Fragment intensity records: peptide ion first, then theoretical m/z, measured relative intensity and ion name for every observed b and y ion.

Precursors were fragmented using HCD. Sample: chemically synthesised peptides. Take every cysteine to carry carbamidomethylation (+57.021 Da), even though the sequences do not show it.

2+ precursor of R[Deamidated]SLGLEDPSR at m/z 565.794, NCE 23
175.119 30 y1
245.124 200 b2
262.151 20 y2
358.208 170 b3
358.682 20 y6(2+)
359.204 629 y3
387.193 20 y7(2+)
415.230 30 b4
443.735 629 y8(2+)
474.231 470 y4
487.251 140 y9(2+)
528.314 30 b5
603.273 999 y5
657.357 20 b6
716.357 320 y6
772.384 70 b7
773.379 999 y7
886.463 310 y8
973.495 120 y9

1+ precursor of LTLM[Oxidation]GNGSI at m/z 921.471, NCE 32
215.139 703 b2
328.223 777 b3
475.258 999 b4
532.280 666 b5
594.255 703 y6
646.323 740 b6

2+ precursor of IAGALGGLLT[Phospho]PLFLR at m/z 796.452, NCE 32
175.119 270 y1
185.128 150 b2
242.150 490 b3
288.203 120 y2
313.187 549 b4
426.271 60 b5
435.271 110 y3
540.314 140 b7
645.408 999 y5
653.398 60 b8
826.422 70 y6
939.506 160 y7
1052.590 90 y8
1109.612 230 y9
1166.633 480 y10
1279.717 150 y11
1407.776 50 y13